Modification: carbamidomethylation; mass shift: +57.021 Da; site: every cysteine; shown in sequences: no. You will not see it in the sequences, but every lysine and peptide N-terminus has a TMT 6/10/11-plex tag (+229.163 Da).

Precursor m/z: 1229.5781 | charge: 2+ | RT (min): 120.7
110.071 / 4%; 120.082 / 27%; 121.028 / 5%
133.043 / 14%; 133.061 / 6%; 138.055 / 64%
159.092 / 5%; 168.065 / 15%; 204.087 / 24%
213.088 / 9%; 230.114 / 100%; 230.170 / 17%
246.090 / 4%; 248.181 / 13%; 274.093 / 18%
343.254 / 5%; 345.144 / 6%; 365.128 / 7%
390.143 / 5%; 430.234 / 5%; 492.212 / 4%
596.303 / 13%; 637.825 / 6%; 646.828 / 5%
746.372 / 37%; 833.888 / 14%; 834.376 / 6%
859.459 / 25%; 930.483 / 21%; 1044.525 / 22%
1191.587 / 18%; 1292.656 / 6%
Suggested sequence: LCQDLANFTENMVVFGCPN - confident, 99%
Calculated monoisotopic mass: 2457.1330 Da | Precursor mass error: +3.5 ppm | Matched intensity: 62% | Bond coverage: 10 of 18 | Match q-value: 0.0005 | Protein: Complement C3 (C3, A0ABI8ASK7) | Protein's organism: Felis catus
Explained peaks: y_2 = 230.114 | b_4 = 746.372 | immonium F = 120.082 | b_5 = 859.459 | b_7 = 1044.525 | b_6 = 930.483 | b_8 = 1191.587 | whole tag = 230.170 | immonium C(cam) = 133.043 | y_2-NH3 = 213.088 | int. FGC = 365.128 | y_1 = 133.061 | b_9 = 1292.656 | b_1 = 343.254 | y_3 = 390.143 | int. NM = 246.090 | int. NFTE = 492.212

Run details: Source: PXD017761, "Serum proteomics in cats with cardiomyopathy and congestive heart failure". The sample comes from Felis catus. Sample conditions: material: serum. Enzyme used for proteolysis: trypsin. MS/MS acquired on Q Exactive.